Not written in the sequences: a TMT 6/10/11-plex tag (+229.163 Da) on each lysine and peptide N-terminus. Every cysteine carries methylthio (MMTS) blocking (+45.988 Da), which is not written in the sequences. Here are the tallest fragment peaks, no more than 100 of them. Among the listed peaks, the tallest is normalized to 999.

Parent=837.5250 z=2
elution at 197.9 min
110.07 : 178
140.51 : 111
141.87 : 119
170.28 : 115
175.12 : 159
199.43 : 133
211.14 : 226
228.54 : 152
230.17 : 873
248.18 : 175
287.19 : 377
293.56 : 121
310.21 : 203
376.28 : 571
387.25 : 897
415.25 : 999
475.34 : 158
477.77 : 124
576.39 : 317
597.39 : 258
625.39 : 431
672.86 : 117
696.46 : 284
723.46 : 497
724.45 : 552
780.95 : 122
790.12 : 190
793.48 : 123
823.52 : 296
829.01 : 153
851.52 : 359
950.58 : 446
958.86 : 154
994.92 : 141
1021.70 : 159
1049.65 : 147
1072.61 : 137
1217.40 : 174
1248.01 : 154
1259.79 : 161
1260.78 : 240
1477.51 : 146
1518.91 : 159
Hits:
  GQPLVVQFTVK (99%)
Chemical formula: C73[13C]8H134N16[15N]2O19; Error: +4.3 ppm; Bond coverage: 9 of 10; From protein: Calreticulin (CALR, P15253)
Fragment annotation: 211.14 PL internal, 230.17 intact tag, 287.19 b1, 310.21 PLV internal, 376.28 y1, 387.25 a2, 415.25 b2, 475.34 y2, 576.39 y3, 597.39 a4, 625.39 b4, 696.46 a5, 723.46 y4, 724.45 b5, 823.52 b6, 829.01 precursor-NH3 2+, 851.52 y5, 950.58 y6, 1049.65 y7, 1259.79 y9, 1260.78 y9 13C

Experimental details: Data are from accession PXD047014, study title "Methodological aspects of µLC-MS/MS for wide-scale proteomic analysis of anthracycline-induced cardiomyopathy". The material is from Oryctolagus cuniculus. The study tests whether microflow LC-MS/MS can replace nanoflow LC-MS/MS for deep TMT-based proteomics, applied to rabbit left ventricular myocardium from severe daunorubicin-induced cardiomyopathy. Three daunorubicin-treated and three saline control rabbits were TMT-labelled, pooled, and analysed after 1D or 2D (high-pH fractionation) separation. Sample conditions: strain: New Zealand White; material: left ventricular myocardium; tmt channels: daunorubicin-treated and saline control, 3 animals each. The protease used was trypsin. The instrument in this experiment was Q Exactive; ions were fragmented by HCD.